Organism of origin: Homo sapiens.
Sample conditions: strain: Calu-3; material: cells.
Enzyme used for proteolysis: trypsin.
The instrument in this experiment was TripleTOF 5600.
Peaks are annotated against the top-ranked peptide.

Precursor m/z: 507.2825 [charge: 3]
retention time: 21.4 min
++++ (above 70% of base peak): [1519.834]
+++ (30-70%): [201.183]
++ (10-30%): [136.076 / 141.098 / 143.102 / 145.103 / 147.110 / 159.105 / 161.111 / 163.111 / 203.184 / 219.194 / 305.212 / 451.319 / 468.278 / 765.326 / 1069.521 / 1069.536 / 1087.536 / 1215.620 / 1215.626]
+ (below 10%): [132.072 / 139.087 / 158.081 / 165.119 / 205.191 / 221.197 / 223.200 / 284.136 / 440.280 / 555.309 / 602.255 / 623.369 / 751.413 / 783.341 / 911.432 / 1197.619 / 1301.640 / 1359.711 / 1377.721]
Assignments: y1 = 451.319; y3 = 623.369; b1 = 468.278; b2 = 555.309; b7 = 1069.521; b4-NH3 = 751.413; a1 = 440.280; precursor = 1519.834; imm(Y) = 136.076; intact tag = 305.212
Ranking:
1. (itraq8)-YSGREGDK(itraq8): confident
Mods: an iTRAQ 8-plex tag on the N-terminus and an iTRAQ 8-plex tag on K8 | Formula: C51[13C]14H106N18[15N]2O21 | Explained intensity: 34% | Cleavages seen: 4 of 7 | Measured neutral mass: 1518.826 Da